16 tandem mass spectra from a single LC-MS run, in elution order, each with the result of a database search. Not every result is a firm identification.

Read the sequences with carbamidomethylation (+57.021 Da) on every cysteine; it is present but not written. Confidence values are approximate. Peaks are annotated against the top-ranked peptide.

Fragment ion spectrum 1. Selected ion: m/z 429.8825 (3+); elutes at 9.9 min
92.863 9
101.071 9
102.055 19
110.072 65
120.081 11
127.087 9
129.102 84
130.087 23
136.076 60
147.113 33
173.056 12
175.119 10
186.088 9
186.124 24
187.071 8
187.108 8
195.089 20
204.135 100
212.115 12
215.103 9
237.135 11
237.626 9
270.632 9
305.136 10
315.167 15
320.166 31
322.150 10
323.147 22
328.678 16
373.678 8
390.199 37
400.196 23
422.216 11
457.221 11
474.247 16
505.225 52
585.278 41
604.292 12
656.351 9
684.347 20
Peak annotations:
y1: 147.11
y2: 204.14
y4: 390.20
y5: 505.23
y6: 604.29
b3: 400.20
b4: 457.22
b5: 585.28
b6: 684.35
y1-H2O: 129.10
y1-NH3: 130.09
y2-H2O: 186.12
y2-NH3: 187.11
y3-H2O: 315.17
a6: 656.35
internal DG: 173.06
internal GQ: 186.09
internal GQ[+0.9840]: 187.07
internal HG: 195.09
internal VD: 215.10
internal VH: 237.14
internal HGQ: 323.15
internal VHGQ: 422.22
Imm-Q: 101.07
Imm-H: 110.07
Imm-Y: 136.08
Leading candidate: YVHGQVVDGQ[+0.9840]GK (98%)
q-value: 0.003; Measured neutral mass: 1286.626 Da

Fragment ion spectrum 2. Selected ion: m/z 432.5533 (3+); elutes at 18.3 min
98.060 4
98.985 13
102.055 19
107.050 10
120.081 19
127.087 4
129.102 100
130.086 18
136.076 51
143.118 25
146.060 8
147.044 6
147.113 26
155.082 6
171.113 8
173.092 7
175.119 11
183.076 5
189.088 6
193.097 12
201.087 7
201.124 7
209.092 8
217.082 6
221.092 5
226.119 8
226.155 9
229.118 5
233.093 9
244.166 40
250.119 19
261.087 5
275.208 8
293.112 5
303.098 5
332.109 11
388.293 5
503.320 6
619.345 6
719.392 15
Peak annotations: none
Leading candidate: none found
Measured neutral mass: 1294.638 Da

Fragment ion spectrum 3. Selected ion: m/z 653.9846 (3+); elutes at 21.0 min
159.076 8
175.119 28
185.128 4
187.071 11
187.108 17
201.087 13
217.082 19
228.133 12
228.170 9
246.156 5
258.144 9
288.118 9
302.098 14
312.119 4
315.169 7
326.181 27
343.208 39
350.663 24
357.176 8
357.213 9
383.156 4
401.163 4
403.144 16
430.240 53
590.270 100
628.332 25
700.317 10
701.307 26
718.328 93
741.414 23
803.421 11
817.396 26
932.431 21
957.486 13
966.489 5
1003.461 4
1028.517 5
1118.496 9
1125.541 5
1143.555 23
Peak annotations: none
Leading candidate: no reliable match
Measured neutral mass: 1958.932 Da

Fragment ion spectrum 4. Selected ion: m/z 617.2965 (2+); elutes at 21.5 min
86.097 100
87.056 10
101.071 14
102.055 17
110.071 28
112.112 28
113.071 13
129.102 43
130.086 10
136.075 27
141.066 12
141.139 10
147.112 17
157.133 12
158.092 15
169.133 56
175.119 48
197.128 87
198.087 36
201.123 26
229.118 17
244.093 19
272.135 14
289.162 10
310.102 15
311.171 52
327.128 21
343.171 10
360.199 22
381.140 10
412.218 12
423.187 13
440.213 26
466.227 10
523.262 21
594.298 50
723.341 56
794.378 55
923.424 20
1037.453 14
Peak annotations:
y1: 175.12
y2: 289.16
y3: 360.20
y4: 523.26
y5: 594.30
y6: 723.34
y7: 794.38
y8: 923.42
b2: 197.13
b3: 311.17
b4: 440.21
y1-NH3: 158.09
y2-NH3: 272.14
y3-NH3: 343.17
b4-NH3: 423.19
a1: 112.11
a2: 169.13
a4: 412.22
internal NE: 244.09
Imm-L/I: 86.10
Imm-N: 87.06
Imm-E: 102.06
Imm-Y: 136.08
Leading candidate: [+26.0157]-LGNEAEAYANR (85%); alternatively another sequence or form (15%)
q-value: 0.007; Measured neutral mass: 1232.578 Da

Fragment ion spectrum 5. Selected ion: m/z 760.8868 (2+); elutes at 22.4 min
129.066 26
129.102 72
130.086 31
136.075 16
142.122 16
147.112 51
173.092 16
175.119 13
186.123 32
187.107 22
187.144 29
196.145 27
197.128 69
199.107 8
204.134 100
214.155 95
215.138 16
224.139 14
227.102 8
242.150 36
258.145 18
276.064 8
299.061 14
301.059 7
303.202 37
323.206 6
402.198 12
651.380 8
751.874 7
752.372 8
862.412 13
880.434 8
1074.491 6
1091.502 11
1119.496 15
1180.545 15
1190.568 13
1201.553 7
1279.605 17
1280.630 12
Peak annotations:
y1: 147.11
y2: 204.13
y3: 303.20
y10: 880.43
y13: 1180.55
y14: 1279.61
b2: 242.15
b12: 1119.50
y1-H2O: 129.10
y1-NH3: 130.09
y2-H2O: 186.12
y2-NH3: 187.11
b2-H2O: 224.14
b3-H2O: 323.21
b13-NH3: 1201.55
a2: 214.16
a12: 1091.50
parent-H2O++: 751.87
parent-NH3++: 752.37
internal AG: 129.07
Leading candidate: QIVDNAGGDGAVVVGK with a sodium ion in place of a proton (+21.982 Da) (unlocalised) (40%); alternatively another sequence or form (60%)
Measured neutral mass: 1519.759 Da

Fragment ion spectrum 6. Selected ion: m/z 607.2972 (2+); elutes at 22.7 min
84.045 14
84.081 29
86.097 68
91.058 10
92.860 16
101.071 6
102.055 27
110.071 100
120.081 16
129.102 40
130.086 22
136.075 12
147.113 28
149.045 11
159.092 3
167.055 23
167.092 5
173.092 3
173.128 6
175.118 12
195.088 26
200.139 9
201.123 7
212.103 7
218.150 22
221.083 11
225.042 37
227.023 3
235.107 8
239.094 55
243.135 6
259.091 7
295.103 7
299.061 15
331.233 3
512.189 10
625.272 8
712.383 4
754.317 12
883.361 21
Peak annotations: none
Leading candidate: no confident match
Measured neutral mass: 1212.580 Da

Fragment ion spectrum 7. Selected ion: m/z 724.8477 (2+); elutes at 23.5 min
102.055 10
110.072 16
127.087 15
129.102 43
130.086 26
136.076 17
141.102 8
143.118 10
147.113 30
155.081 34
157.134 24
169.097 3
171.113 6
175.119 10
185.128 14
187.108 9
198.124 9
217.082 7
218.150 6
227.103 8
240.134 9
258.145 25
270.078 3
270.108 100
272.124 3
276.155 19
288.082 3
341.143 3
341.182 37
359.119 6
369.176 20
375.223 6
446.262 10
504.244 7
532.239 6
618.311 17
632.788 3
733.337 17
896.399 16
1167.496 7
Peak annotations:
y1: 147.11
y2: 276.16
y3: 375.22
y4: 446.26
y6: 618.31
y7: 733.34
y8: 896.40
y12++: 632.79
b2: 185.13
y1-H2O: 129.10
y1-NH3: 130.09
y2-H2O: 258.15
a2: 157.13
internal PGD: 270.11
internal GDV: 272.12
internal N[+0.9840]GD: 288.08
internal APGD: 341.14
internal N[+0.9840]GDA: 359.12
internal PGDV: 369.18
internal PGDVY: 532.24
Imm-E: 102.06
Imm-Y: 136.08
Leading candidate: LAPGDVYN[+0.9840]GDAVEK (99%)
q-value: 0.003; Measured neutral mass: 1447.681 Da

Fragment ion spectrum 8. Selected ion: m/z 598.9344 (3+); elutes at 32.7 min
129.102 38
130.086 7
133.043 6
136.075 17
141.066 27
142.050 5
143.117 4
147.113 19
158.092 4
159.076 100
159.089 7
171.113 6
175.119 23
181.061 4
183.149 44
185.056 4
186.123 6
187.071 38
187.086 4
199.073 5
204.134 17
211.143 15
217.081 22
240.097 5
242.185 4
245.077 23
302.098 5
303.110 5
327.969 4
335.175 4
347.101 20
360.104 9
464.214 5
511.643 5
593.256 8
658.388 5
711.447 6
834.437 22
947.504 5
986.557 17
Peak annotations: none
Leading candidate: no reliable match
Measured neutral mass: 1793.781 Da

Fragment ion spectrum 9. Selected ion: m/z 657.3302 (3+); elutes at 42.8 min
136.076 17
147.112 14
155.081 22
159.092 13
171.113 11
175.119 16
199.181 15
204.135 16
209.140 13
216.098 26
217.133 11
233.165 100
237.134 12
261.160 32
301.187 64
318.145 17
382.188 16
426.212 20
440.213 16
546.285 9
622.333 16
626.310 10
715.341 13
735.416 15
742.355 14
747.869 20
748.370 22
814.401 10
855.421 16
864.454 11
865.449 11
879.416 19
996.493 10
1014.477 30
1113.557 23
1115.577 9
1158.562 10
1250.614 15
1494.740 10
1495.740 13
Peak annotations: none
Leading candidate: no peptide assigned
Measured neutral mass: 1968.969 Da

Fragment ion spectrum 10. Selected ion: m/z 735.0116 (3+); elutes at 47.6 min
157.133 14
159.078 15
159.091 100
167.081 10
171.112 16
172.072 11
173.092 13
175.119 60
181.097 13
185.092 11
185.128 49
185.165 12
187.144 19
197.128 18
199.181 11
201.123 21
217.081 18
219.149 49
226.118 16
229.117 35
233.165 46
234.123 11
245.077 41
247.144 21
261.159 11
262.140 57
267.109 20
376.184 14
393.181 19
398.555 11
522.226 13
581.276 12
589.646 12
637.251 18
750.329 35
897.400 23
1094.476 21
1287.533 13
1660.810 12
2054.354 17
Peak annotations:
y2: 262.14
y3: 393.18
y4: 522.23
y5: 637.25
y6: 750.33
y7: 897.40
b4++: 226.12
b10: 1094.48
a2: 173.09
internal FID: 376.18
Leading candidate: EAIHEVENN[+0.9840]GIVFIDEMDK (75%); alternatively EAIHEVEN[+0.9840]NGIVFIDEMDK (10%)
Measured neutral mass: 2202.013 Da

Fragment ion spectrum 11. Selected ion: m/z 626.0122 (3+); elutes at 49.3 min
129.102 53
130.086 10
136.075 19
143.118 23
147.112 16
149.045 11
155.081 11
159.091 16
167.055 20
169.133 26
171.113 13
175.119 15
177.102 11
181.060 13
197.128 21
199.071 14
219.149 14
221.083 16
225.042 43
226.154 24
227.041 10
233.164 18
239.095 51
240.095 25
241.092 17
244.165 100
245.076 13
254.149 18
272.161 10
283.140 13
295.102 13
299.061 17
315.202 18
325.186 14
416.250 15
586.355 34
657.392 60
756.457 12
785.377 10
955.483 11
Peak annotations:
y1: 147.11
y2: 244.17
y3: 315.20
y4: 416.25
y6: 586.36
y7: 657.39
y8: 756.46
b2: 245.08
y1-H2O: 129.10
y1-NH3: 130.09
y2-H2O: 226.15
b7-H2O: 785.38
b9-H2O: 955.48
internal GLT-H2O: 254.15
internal GLT: 272.16
Leading candidate: EN[+0.9840]FSKPVIGFVAGLTAPK (90%)
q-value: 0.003; Measured neutral mass: 1875.015 Da

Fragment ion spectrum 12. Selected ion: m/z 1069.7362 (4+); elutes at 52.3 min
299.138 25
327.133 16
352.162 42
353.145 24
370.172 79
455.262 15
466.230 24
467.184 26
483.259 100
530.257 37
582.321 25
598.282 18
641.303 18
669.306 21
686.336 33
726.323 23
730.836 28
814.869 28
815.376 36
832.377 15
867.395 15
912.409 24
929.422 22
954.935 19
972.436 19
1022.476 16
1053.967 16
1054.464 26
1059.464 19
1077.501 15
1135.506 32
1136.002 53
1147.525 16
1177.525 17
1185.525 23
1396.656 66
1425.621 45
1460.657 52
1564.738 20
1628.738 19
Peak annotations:
y5: 530.26
b7: 686.34
b9: 929.42
b11: 1147.53
b13: 1425.62
b7-NH3: 669.31
b8-NH3: 726.32
b9-NH3: 912.41
b10-NH3: 1059.46
Leading candidate: IGGGTNWGWFAYDPGTN[+0.9840]LIYYGSGNPAPWNETMRPGDNK isolated at M+1 (30%); alternatively IGGGTNWGWFAYDPGTNLIYYGSGNPAPWN[+0.9840]ETMRPGDNK isolated at M+1 (15%); alternatively IGGGTNWGWFAYDPGTNLIYYGSGN[+0.9840]PAPWNETMRPGDNK isolated at M+1 (10%); alternatively another sequence or form (45%)
Measured neutral mass: 4274.916 Da (M+1 peak)

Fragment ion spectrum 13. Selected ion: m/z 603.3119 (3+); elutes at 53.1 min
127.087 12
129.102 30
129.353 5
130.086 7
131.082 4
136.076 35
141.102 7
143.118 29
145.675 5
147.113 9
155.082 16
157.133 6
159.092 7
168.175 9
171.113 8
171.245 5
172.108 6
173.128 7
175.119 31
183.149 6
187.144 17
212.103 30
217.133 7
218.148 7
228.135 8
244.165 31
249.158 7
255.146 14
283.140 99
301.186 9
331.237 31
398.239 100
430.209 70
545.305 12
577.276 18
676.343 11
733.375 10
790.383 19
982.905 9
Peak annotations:
y1: 147.11
y2: 244.17
y3: 301.19
y4: 398.24
y5: 545.31
y7: 790.38
b2: 155.08
b3: 283.14
b4: 430.21
b5: 577.28
b6: 676.34
b7: 733.38
y1-H2O: 129.10
y1-NH3: 130.09
a2: 127.09
a3: 255.15
internal LN: 228.14
Leading candidate: [+26.0157]-AGQFFVGATLNMFPGPK (90%)
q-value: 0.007; Measured neutral mass: 1806.914 Da

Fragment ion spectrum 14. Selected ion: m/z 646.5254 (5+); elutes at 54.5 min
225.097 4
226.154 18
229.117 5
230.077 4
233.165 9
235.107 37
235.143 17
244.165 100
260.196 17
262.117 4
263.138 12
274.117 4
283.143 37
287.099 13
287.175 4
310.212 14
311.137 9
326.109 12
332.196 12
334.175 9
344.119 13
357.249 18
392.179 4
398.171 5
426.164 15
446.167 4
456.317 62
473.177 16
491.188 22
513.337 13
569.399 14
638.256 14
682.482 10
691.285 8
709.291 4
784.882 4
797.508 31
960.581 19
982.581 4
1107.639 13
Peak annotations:
y2: 244.17
y3: 357.25
b3: 262.12
b6: 491.19
b7: 638.26
b8: 709.29
y2-H2O: 226.15
b6-H2O: 473.18
b8-H2O: 691.29
internal GGD: 230.08
internal GGGD: 287.10
internal AYV: 334.18
internal YAY: 398.17
Leading candidate: FGGGGDFAYAYVISHEMGHHVQN[+0.9840]LLGILPK (30%); alternatively FGGGGDFAYAYVISHEMGHHVQNLLGILPK isolated at M+1 (20%); alternatively FGGGGDFAYAYVISHEMGHHVQ[+0.9840]NLLGILPK (10%); alternatively another sequence or form (40%)
A deamidated peptide is hard to tell from a heavier isotope of the unmodified one.
Measured neutral mass: 3227.591 Da

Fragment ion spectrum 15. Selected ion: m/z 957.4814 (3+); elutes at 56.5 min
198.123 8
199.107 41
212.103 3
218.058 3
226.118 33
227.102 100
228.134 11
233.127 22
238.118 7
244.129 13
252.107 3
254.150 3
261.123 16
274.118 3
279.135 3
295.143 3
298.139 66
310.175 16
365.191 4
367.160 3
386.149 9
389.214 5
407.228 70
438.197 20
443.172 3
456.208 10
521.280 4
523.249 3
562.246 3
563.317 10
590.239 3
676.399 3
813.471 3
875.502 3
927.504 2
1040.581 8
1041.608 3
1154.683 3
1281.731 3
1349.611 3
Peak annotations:
y2: 310.18
y3: 407.23
y5: 563.32
y6: 676.40
y8: 927.50
y9: 1040.58
y11: 1281.73
b5: 456.21
b3-H2O: 238.12
b4-H2O: 367.16
b5-H2O: 438.20
a3: 228.13
internal GVP: 254.15
internal PQ[+0.9840]A: 298.14
internal LNH: 365.19
internal PQC: 386.15
internal PQCG: 443.17
internal PQ[+0.9840]APQ: 523.25
internal PQCGF: 590.24
Leading candidate: GTPQ[+0.9840]APQCGFSMQVVQILNHLGVPYK (90%)
Measured neutral mass: 2869.422 Da

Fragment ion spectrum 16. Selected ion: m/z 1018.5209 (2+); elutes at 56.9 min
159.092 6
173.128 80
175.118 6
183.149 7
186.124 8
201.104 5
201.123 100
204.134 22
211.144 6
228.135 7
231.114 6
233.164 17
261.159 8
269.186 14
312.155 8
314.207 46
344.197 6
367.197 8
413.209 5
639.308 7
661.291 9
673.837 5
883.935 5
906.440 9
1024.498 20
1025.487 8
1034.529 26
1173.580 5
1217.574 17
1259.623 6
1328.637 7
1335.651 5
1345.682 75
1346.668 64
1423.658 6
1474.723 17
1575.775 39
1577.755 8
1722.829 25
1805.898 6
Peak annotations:
y2: 204.13
y3: 367.20
y6: 639.31
y12: 1345.68
y13: 1474.72
y14: 1575.78
y15: 1722.83
b2: 201.12
b3: 314.21
b9: 1024.50
y2-H2O: 186.12
y12-NH3: 1328.64
a2: 173.13
internal LF-CO: 233.16
internal LF: 261.16
Leading candidate: SLLFTEPVDFLIGNTYGK + a sodium ion in place of a proton (+21.982 Da) (site open) (90%)
Measured neutral mass: 2035.027 Da

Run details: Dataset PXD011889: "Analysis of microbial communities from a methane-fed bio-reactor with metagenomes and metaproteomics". Microbial communities from a methane-fed bioreactor using selenate as the electron acceptor were studied to link community members to methane oxidation and selenate reduction. Metagenomes from biological replicates served as the protein database for metaproteomic detection of expressed proteins. Sample conditions: organism: bioreactor microbial community (Methylocystis, Pseudoxanthomonas, Meiothermus); treatment: methane with selenate as electron acceptor. The proteins underwent trypsin digestion. Peptides were fragmented with HCD and the spectra were recorded on Q Exactive Plus.